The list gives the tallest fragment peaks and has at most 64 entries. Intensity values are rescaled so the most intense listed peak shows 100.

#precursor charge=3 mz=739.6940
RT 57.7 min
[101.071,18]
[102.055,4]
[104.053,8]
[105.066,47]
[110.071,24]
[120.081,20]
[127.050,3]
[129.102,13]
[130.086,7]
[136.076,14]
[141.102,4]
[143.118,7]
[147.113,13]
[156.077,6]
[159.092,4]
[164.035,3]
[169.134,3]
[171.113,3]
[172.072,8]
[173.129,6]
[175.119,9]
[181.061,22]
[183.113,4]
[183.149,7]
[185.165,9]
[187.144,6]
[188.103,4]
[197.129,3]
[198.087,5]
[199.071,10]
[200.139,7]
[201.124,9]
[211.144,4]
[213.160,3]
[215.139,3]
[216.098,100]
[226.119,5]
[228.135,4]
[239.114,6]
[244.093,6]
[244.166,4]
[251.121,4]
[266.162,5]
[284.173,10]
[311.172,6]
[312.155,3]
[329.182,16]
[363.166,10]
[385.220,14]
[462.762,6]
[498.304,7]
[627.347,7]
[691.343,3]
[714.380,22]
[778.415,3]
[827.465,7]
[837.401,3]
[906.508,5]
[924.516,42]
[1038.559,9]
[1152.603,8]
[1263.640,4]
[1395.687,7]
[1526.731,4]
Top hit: SQLSQFMDQNNPLSEITHK - 99%
Elemental formula: C94H149N27O33S; Calculated monoisotopic mass: 2216.0532 Da; Bonds covered: 15 of 18; Cleavage: one end was not made by the enzyme
Matched peaks: 147.113 = y1 | 284.173 = y2 | 385.220 = y3 | 498.304 = y4 | 627.347 = y5 | 714.380 = y6 | 827.465 = y7 | 924.516 = y8 | 462.762 = y8++ | 1038.559 = y9 | 1152.603 = y10 | 1395.687 = y12 | 1526.731 = y13 | 837.401 = y14++ | 216.098 = b2 | 329.182 = b3 | 691.343 = b6 | 129.102 = y1-H2O | 130.086 = y1-NH3 | 266.162 = y2-H2O | 906.508 = y8-H2O | 1263.640 = y11-NH3 | 198.087 = b2-H2O | 199.071 = b2-NH3 | 311.172 = b3-H2O | 312.155 = b3-NH3 | 188.103 = a2 | 173.129 = int LS-CO | 183.113 = int LS-H2O | 183.149 = int PL-CO | 187.144 = int IT-CO | 197.129 = int IT-H2O | 201.124 = int LS | 211.144 = int PL | 215.139 = int IT | 239.114 = int TH | 244.093 = int DQ | 363.166 = int SQF | 101.071 = imm(Q) | 102.055 = imm(E) | 104.053 = imm(M) | 110.071 = imm(H) | 120.081 = imm(F)

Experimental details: Proteolysis: trypsin. Fragmentation technique: HCD.